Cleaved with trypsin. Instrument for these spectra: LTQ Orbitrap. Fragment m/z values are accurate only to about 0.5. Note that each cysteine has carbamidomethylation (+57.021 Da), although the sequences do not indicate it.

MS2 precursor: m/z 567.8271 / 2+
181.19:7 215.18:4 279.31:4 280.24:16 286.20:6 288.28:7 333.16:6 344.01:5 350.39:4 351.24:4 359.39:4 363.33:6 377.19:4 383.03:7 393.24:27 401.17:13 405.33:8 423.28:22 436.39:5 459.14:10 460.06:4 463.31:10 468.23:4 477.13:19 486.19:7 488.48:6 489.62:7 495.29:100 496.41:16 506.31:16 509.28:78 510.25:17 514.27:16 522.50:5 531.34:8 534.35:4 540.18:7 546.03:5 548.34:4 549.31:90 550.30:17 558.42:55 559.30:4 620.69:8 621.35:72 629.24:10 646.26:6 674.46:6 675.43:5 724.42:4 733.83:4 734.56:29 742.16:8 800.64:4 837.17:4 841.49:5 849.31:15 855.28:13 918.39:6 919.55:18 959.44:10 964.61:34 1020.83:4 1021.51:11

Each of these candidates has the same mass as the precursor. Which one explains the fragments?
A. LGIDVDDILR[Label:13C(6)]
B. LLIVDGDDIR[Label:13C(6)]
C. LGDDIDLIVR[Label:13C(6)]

LGDDIDLIVR[Label:13C(6)] (C).

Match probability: 99%
Peak annotations: y1 = 181.19; y2 = 280.24; y3 = 393.24; y4 = 506.31; y5 = 621.35; y6 = 734.56; y8 = 964.61; y9 = 1021.51; b3 = 286.20; b4 = 401.17; b5 = 514.27; b6 = 629.24; b8 = 855.28; b4-H2O = 383.03; b7-H2O = 724.42; a5 = 486.19; prec-H2O++ = 558.42